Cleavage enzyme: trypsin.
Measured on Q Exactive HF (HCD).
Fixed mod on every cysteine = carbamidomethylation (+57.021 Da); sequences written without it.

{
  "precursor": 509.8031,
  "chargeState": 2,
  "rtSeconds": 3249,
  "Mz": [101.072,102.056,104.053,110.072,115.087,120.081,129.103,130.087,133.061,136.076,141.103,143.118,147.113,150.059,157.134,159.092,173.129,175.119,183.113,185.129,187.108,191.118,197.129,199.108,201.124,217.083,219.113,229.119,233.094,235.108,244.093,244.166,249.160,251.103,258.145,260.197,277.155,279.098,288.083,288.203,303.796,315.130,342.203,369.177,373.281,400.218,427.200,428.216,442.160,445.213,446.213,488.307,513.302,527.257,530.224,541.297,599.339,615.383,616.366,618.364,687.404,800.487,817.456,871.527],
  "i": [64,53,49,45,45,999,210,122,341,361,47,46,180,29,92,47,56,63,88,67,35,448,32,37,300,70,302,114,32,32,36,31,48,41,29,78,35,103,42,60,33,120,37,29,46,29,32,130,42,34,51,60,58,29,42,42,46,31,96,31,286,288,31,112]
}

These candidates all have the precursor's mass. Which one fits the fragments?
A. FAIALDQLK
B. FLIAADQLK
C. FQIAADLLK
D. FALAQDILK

D, FALAQDILK.

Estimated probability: 99%
Assignments:
y1+ +K 147.113
y2+ +L 260.197
y3+ +I 373.281
y4+ +D 488.307
y5+ +Q 616.366
y6+ +A 687.404
y7+ +L 800.487
y8+ +A 871.527
b2+ +FA 219.113
y1-H2O+ 129.103
y1-NH3+ 130.087
y5-NH3+ 599.339
a2+ 191.118
internal AL-CO 157.134
internal AL 185.129
internal DI-CO 201.124
internal DI 229.119
internal QD 244.093
internal AQD 315.130
internal DIL 342.203
internal LAQD 428.216
immonium Q 101.072
immonium F 120.081